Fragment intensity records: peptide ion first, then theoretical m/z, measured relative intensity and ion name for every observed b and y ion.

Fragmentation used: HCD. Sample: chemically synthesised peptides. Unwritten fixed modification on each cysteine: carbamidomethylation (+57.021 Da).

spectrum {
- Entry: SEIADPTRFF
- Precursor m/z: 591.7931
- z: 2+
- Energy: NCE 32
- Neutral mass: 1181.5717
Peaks
    m_z 166.086; rel 77; ann y1
    m_z 217.082; rel 64; ann b2
    m_z 313.155; rel 10; ann y2
    m_z 330.166; rel 15; ann b3
    m_z 667.356; rel 100; ann y5
    m_z 782.383; rel 25; ann y6
    m_z 853.420; rel 35; ann y7
    m_z 870.432; rel 7; ann b8
    m_z 966.504; rel 15; ann y8
}

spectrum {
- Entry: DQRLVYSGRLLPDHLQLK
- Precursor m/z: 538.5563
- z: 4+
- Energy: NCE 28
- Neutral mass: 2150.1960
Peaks
    m_z 147.113; rel 46; ann y1
    m_z 244.093; rel 8; ann b2
    m_z 260.197; rel 16; ann y2
    m_z 306.677; rel 8; ann b5²⁺
    m_z 319.703; rel 78; ann y5²⁺
    m_z 388.255; rel 15; ann y3
    m_z 400.194; rel 12; ann b3
    m_z 425.743; rel 19; ann y7²⁺
    m_z 459.605; rel 4; ann y12³⁺
    m_z 501.340; rel 69; ann y4
    m_z 513.278; rel 37; ann b4
    m_z 513.960; rel 26; ann y13³⁺
    m_z 546.982; rel 7; ann y14³⁺
    m_z 550.962; rel 87; ann b14³⁺
    m_z 588.657; rel 25; ann b15³⁺
    m_z 594.828; rel 9; ann b10²⁺
    m_z 612.346; rel 27; ann b5
    m_z 631.343; rel 98; ann b16³⁺
    m_z 636.711; rel 30; ann y16³⁺
    m_z 638.398; rel 15; ann y5
    m_z 651.370; rel 37; ann b11²⁺
    m_z 669.037; rel 50; ann b17³⁺
    m_z 688.904; rel 30; ann y12²⁺
    m_z 757.410; rel 100; ann b13²⁺
    m_z 770.436; rel 41; ann y13²⁺
}

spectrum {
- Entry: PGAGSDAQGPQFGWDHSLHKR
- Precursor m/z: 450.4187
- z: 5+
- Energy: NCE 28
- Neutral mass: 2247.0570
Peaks
    m_z 155.081; rel 24; ann b2
    m_z 175.119; rel 16; ann y1
    m_z 220.640; rel 2; ann y3²⁺
    m_z 226.119; rel 24; ann b3
    m_z 259.821; rel 2; ann y6³⁺
    m_z 283.140; rel 26; ann b4
    m_z 303.214; rel 6; ann y2
    m_z 320.698; rel 3; ann y5²⁺
    m_z 370.172; rel 14; ann b5
    m_z 379.197; rel 8; ann y9³⁺
    m_z 389.228; rel 33; ann y6²⁺
    m_z 428.220; rel 7; ann y10³⁺
    m_z 440.273; rel 9; ann y3
    m_z 446.741; rel 17; ann y7²⁺
    m_z 470.906; rel 3; ann y11³⁺
    m_z 485.199; rel 100; ann b6
    m_z 503.257; rel 50; ann y12³⁺
    m_z 522.264; rel 19; ann y13³⁺
    m_z 539.781; rel 16; ann y8²⁺
    m_z 553.357; rel 5; ann y4
    m_z 556.236; rel 14; ann b7
    m_z 568.291; rel 79; ann y9²⁺
    m_z 640.389; rel 15; ann y5
    m_z 641.826; rel 85; ann y10²⁺
    m_z 705.855; rel 19; ann y11²⁺
    m_z 754.381; rel 4; ann y12²⁺
    m_z 777.448; rel 8; ann y6
    m_z 782.892; rel 4; ann y13²⁺
    m_z 892.475; rel 4; ann y7
    m_z 1135.576; rel 2; ann y9
}

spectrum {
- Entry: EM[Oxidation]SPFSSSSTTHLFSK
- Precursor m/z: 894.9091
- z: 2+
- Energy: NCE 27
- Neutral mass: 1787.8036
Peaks
    m_z 147.113; rel 8; ann y1
    m_z 234.145; rel 25; ann y2
    m_z 277.085; rel 28; ann b2
    m_z 364.117; rel 23; ann b3
    m_z 381.213; rel 38; ann y3
    m_z 494.297; rel 13; ann y4
    m_z 631.356; rel 19; ann y5
    m_z 713.354; rel 100; ann y13²⁺
    m_z 732.404; rel 11; ann y6
    m_z 756.870; rel 86; ann y14²⁺
    m_z 830.388; rel 7; ann y15²⁺
    m_z 833.452; rel 11; ann y7
    m_z 920.484; rel 18; ann y8
    m_z 1007.516; rel 36; ann y9
    m_z 1181.580; rel 53; ann y11
    m_z 1295.521; rel 7; ann b12
    m_z 1328.648; rel 12; ann y12
    m_z 1425.701; rel 79; ann y13
    m_z 1512.733; rel 26; ann y14
}

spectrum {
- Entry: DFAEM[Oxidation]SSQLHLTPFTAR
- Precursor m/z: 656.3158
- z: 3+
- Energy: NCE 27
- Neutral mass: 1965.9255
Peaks
    m_z 175.119; rel 4; ann y1
    m_z 246.156; rel 2; ann y2
    m_z 263.103; rel 96; ann b2
    m_z 296.166; rel 5; ann y5²⁺
    m_z 334.140; rel 30; ann b3
    m_z 346.690; rel 1; ann y6²⁺
    m_z 347.204; rel 2; ann y3
    m_z 463.182; rel 9; ann b4
    m_z 471.761; rel 8; ann y8²⁺
    m_z 494.272; rel 1; ann y4
    m_z 528.303; rel 5; ann y9²⁺
    m_z 581.745; rel 1; ann b10²⁺
    m_z 591.325; rel 39; ann y5
    m_z 592.333; rel 17; ann y10²⁺
    m_z 610.218; rel 3; ann b5
    m_z 635.849; rel 20; ann y11²⁺
    m_z 679.365; rel 60; ann y12²⁺
    m_z 688.811; rel 1; ann b12²⁺
    m_z 692.373; rel 25; ann y6
    m_z 752.882; rel 82; ann y13²⁺
    m_z 805.457; rel 18; ann y7
    m_z 817.404; rel 65; ann y14²⁺
    m_z 852.922; rel 100; ann y15²⁺
    m_z 926.457; rel 1; ann y16²⁺
    m_z 942.516; rel 14; ann y8
    m_z 1055.600; rel 4; ann y9
    m_z 1183.658; rel 1; ann y10
    m_z 1270.690; rel 1; ann y11
    m_z 1357.722; rel 1; ann y12
}

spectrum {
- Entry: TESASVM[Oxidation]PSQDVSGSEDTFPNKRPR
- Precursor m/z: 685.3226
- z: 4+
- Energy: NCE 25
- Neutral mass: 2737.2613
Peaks
    m_z 175.119; rel 2; ann y1
    m_z 231.098; rel 42; ann b2
    m_z 318.130; rel 7; ann b3
    m_z 389.167; rel 4; ann b4
    m_z 476.199; rel 4; ann b5
    m_z 497.583; rel 6; ann y13³⁺
    m_z 508.293; rel 8; ann y8²⁺
    m_z 530.606; rel 4; ann y14³⁺
    m_z 565.807; rel 8; ann y9²⁺
    m_z 568.948; rel 3; ann y15³⁺
    m_z 575.267; rel 16; ann b6
    m_z 611.634; rel 3; ann y16³⁺
    m_z 630.328; rel 4; ann y10²⁺
    m_z 672.996; rel 96; ann y18³⁺
    m_z 673.844; rel 11; ann y11²⁺
    m_z 702.355; rel 38; ann y12²⁺
    m_z 722.008; rel 25; ann y19³⁺
    m_z 745.871; rel 100; ann y13²⁺
    m_z 755.031; rel 5; ann y20³⁺
    m_z 795.405; rel 27; ann y14²⁺
    m_z 836.731; rel 18; ann y23³⁺
    m_z 852.919; rel 46; ann y15²⁺
    m_z 906.387; rel 3; ann b9
    m_z 916.948; rel 37; ann y16²⁺
    m_z 960.464; rel 6; ann y17²⁺
    m_z 1008.990; rel 70; ann y18²⁺
    m_z 1082.508; rel 8; ann y19²⁺
    m_z 1149.473; rel 7; ann b11
}

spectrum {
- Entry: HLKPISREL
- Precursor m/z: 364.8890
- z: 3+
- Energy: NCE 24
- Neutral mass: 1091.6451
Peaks
    m_z 132.102; rel 1; ann y1
    m_z 190.126; rel 1; ann b3²⁺
    m_z 238.653; rel 10; ann b4²⁺
    m_z 251.150; rel 23; ann b2
    m_z 261.145; rel 1; ann y2
    m_z 295.195; rel 12; ann b5²⁺
    m_z 338.711; rel 1; ann b6²⁺
    m_z 357.711; rel 30; ann y6²⁺
    m_z 379.245; rel 11; ann b3
    m_z 416.761; rel 2; ann b7²⁺
    m_z 417.246; rel 5; ann y3
    m_z 421.758; rel 6; ann y7²⁺
    m_z 476.298; rel 1; ann b4
    m_z 478.300; rel 5; ann y8²⁺
    m_z 481.283; rel 3; ann b8²⁺
    m_z 504.278; rel 100; ann y4
    m_z 617.362; rel 19; ann y5
    m_z 714.414; rel 16; ann y6
}

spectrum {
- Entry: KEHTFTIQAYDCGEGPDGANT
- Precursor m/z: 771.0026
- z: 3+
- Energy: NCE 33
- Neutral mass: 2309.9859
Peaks
    m_z 120.066; rel 100; ann y1
    m_z 234.108; rel 52; ann y2
    m_z 258.145; rel 18; ann b2
    m_z 372.687; rel 15; ann b6²⁺
    m_z 395.204; rel 18; ann b3
    m_z 429.229; rel 18; ann b7²⁺
    m_z 493.259; rel 47; ann b8²⁺
    m_z 496.251; rel 17; ann b4
    m_z 528.777; rel 43; ann b9²⁺
    m_z 574.247; rel 17; ann y6
    m_z 631.268; rel 21; ann y7
    m_z 643.320; rel 54; ann b5
    m_z 667.822; rel 22; ann b11²⁺
    m_z 744.367; rel 42; ann b6
    m_z 840.870; rel 13; ann b14²⁺
    m_z 857.452; rel 47; ann b7
    m_z 985.510; rel 36; ann b8
    m_z 1056.547; rel 51; ann b9
}